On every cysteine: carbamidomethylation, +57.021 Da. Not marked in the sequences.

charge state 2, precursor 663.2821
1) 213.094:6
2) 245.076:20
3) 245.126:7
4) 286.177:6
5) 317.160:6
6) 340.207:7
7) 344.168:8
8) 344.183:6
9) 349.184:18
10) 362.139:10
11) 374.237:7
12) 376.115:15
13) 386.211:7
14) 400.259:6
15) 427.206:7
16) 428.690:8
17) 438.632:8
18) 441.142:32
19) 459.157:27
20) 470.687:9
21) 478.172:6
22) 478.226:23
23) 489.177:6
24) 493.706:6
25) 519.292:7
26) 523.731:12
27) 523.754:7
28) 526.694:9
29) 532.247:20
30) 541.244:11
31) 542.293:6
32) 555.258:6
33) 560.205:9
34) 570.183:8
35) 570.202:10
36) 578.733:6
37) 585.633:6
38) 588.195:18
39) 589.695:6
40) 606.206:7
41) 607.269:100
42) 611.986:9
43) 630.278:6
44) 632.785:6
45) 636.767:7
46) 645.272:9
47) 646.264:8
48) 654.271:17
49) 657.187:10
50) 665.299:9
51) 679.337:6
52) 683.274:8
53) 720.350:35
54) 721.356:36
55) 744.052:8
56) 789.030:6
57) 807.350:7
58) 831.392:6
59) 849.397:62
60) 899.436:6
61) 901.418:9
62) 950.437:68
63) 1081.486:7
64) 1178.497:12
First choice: EDMTEIEESSR (0.99)
Modifications: none; Formula: C51H84N14O25S; Error: +3.3 ppm; Explained intensity: 56%; Taxon: Brucella abortus; Neutral mass: 1324.550 Da; Stretches of unproven order: E1-D2, S9-R11
Peaks accounted for: b2 = 245.076 | y2-NH3 = 245.126 | internal TEI = 344.183 | y3 = 349.184 | internal MTE = 362.139 | b3 = 376.115 | b4-H2O = 459.157 | y4 = 478.226 | y9-H2O^2 = 532.247 | y9^2 = 541.244 | b5-H2O = 588.195 | b5 = 606.206 | y5 = 607.269 | p-H2O^2 = 654.271 | y6 = 720.350 | y7-H2O = 831.392 | y7 = 849.397 | y8 = 950.437 | y9 = 1081.486 | y10-H2O = 1178.497

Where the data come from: Biological source: Brucella abortus. Cells lysed with DDM buffer and sonicated; avidin blocking; MpcA-StrepTag affinity purification on MagStrep XT beads; FASP tryptic digestion; LC-MS/MS on a timsTOF Pro. Sample conditions: material: cell lysate; extract: Strep-tag affinity pull-down of MpcA (MagStrep XT beads). The enzyme used for digestion was trypsin. The instrument used was timsTOF Pro.